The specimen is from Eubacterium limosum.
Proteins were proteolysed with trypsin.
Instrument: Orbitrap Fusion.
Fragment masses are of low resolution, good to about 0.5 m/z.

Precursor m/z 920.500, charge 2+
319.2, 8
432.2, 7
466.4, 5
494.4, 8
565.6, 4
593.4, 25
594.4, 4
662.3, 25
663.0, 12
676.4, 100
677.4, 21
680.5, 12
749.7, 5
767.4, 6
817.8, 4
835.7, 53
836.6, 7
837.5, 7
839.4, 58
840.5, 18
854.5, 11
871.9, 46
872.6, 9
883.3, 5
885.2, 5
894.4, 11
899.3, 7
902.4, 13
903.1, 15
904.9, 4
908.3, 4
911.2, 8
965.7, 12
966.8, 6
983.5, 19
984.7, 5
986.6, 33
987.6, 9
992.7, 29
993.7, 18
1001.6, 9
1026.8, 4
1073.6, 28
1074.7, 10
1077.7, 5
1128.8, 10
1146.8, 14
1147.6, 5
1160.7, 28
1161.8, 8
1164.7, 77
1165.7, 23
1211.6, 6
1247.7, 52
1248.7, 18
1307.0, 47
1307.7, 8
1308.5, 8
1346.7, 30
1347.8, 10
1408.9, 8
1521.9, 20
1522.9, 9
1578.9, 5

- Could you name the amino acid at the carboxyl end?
  The residue is lysine (K).

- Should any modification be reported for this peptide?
  No modification to report.

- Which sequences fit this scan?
  GLPLLVSSSFYPFLGDK
Match confidence: high

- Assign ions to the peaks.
  - y3, 319.2
- y4, 432.2
- y6, 676.4
- y7, 839.4
- y8, 986.6
- y9, 1073.6
- y10, 1160.7
- y11, 1247.7
- y12, 1346.7
- y15^2+, 835.7
- b5, 494.4
- b6, 593.4
- b7, 680.5
- b8, 767.4
- b9, 854.5
- b10, 1001.6
- b11, 1164.7
- b13, 1408.9
- b14, 1521.9
- b15, 1578.9
- b9-NH3, 837.5
- b10-H2O, 983.5
- b11-H2O, 1146.8
- a5, 466.4
- a6, 565.6
- b6 isotope, 594.4
- y6 isotope, 677.4
- y7 isotope, 840.5
- b10-H2O isotope, 984.7
- y8 isotope, 987.6
- y9 isotope, 1074.7
- b11-H2O isotope, 1147.6
- y10 isotope, 1161.8
- b11 isotope, 1165.7
- y11 isotope, 1248.7
- y12 isotope, 1347.8
- b14 isotope, 1522.9

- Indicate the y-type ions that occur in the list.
  y3, y4, y6, y7, y8, y9, y10, y11, y12 and y15.

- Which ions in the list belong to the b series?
  b5, b6, b7, b8, b9, b10, b11, b13, b14 and b15.